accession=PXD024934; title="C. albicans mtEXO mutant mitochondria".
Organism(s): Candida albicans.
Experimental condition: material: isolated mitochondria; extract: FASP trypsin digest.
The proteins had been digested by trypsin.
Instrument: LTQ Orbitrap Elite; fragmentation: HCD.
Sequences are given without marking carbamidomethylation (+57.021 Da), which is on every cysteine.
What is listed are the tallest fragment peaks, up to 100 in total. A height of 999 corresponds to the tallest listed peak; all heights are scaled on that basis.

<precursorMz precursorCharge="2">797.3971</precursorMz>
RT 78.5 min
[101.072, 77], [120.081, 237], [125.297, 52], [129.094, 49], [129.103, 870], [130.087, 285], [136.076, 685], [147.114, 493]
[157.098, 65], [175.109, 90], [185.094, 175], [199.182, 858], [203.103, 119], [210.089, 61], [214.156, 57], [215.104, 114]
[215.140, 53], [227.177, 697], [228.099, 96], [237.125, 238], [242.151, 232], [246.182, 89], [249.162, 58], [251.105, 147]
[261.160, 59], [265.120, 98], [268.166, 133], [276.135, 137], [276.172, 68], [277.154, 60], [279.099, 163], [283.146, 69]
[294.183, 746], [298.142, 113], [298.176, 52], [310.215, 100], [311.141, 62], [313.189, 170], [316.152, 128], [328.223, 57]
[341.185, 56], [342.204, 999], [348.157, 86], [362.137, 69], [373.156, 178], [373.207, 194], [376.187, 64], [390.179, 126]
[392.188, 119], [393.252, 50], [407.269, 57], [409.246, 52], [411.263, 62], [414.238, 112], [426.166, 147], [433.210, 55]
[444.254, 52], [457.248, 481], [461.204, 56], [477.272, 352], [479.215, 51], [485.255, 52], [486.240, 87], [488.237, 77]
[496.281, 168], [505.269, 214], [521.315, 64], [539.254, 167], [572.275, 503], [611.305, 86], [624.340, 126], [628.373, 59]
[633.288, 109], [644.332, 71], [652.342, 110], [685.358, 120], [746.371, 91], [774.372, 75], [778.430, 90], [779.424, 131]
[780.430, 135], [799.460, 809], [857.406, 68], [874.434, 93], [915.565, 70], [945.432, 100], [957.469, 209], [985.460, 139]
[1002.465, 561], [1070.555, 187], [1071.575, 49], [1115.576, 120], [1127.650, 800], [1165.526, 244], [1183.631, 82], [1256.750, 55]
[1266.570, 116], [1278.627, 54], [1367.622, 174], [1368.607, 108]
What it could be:
  LLTTYGGNYDSYVK, near certain
Mods: none
Molecular formula: C73H108N16O24
Theoretical neutral mass: 1592.7722 Da
Mass error: +4.6 ppm
Matched intensity: 32%
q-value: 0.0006
Stretches of unproven order: G7-N8
Peak labels: y1 at 147.114; y2 at 246.182; y3 at 409.246; y4 at 496.281; y5 at 611.305; y6 at 774.372; y8 at 945.432; y9 at 1002.465; y10 at 1165.526; y11 at 1266.570; y12 at 1367.622; b2 at 227.177; b3 at 328.223; y1-H2O at 129.103; y1-NH3 at 130.087; b3-H2O at 310.215; b4-H2O at 411.263; a2 at 199.182; imm(Y) at 136.076